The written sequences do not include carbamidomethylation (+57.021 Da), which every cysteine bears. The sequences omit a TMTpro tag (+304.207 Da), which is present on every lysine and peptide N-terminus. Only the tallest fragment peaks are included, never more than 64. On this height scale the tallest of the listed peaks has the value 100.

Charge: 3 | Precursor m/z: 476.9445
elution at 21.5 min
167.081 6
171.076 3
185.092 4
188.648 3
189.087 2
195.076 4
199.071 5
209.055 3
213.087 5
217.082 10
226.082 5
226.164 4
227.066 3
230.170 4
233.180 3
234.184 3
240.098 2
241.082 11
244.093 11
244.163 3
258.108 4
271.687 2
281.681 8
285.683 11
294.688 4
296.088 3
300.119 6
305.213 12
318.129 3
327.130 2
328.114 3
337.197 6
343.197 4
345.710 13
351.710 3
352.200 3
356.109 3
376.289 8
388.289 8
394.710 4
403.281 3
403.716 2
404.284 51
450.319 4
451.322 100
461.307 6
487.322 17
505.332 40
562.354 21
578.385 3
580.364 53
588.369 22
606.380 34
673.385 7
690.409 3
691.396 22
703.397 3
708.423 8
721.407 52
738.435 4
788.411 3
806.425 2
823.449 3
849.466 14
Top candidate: VTTDQEK, probability 99%
Modified residues: only the fixed ones
Chemical formula: C49[13C]14H107N11[15N]4O21
Calculated mass: 1427.8117 Da
Error: -0.0 ppm
Matched intensity: 79%
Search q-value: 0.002
Organism: Mus musculus
Observed mass: 1427.812 Da
Order not fixed by the main ion series: none
Assigned peaks:
internal TD-CO: 189.087
internal TD-H2O: 199.071
internal TD: 217.082
y1++: 226.164
internal QE-H2O: 240.098
internal DQ: 244.093
internal QE: 258.108
y2-H2O++: 281.681
internal TTD-H2O: 300.119
tag ion: 305.213
internal TTD: 318.129
y3-H2O++: 345.710
a1: 376.289
y4-NH3++: 403.716
b1: 404.284
y1: 451.322
b2-H2O: 487.322
b2: 505.332
y2-H2O: 562.354
a3: 578.385
y2: 580.364
b3-H2O: 588.369
b3: 606.380
y3-H2O: 690.409
y3-NH3: 691.396
b4-H2O: 703.397
y3: 708.423
b4: 721.407
y4-NH3: 806.425
y4: 823.449
b5: 849.466

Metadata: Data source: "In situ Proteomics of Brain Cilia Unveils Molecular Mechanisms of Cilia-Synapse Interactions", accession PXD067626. Derived from Mus musculus. The protein sample was treated with trypsin for digestion. Note that fragmentation was by HCD.